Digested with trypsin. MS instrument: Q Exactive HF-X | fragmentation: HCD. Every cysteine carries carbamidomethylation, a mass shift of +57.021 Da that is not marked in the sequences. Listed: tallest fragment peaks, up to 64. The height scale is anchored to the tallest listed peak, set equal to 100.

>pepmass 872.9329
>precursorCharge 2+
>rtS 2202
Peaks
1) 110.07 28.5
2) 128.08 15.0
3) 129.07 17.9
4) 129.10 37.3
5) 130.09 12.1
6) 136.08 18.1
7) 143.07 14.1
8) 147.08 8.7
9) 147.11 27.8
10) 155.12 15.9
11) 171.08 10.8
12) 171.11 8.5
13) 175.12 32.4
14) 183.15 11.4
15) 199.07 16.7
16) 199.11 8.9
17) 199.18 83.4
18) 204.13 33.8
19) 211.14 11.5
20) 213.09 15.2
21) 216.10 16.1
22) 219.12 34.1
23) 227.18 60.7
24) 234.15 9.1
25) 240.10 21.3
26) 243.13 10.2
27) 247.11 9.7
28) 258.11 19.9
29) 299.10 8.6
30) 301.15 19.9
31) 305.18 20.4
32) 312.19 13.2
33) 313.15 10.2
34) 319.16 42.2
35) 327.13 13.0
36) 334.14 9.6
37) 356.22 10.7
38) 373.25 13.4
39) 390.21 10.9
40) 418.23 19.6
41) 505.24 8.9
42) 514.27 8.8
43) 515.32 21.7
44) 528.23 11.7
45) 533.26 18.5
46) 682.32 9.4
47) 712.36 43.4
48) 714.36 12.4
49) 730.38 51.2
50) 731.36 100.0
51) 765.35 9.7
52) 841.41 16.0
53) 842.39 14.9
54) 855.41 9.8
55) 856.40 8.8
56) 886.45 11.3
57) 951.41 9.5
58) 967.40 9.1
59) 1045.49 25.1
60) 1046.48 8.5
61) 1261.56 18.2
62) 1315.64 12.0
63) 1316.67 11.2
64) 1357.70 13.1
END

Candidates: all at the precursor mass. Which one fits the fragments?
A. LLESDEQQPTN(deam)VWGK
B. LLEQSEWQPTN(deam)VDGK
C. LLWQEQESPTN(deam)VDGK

Choose B, LLEQSEWQPTN(deam)VDGK.

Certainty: 95%
Fragment matches: y7 at 731.36 | a2 at 199.18 | b2 at 227.18 | y3 at 319.16 | y1-H2O at 129.10 | y2 at 204.13 | y1 at 147.11 | y9 at 1045.49 | y3-H2O at 301.15 | y4 at 418.23 | y5 at 533.26 | y11 at 1261.56 | y8-H2O at 841.41 | y8-NH3 at 842.39 | y1-NH3 at 130.09 | int. PTN(deam)VD at 528.23 | b3 at 356.22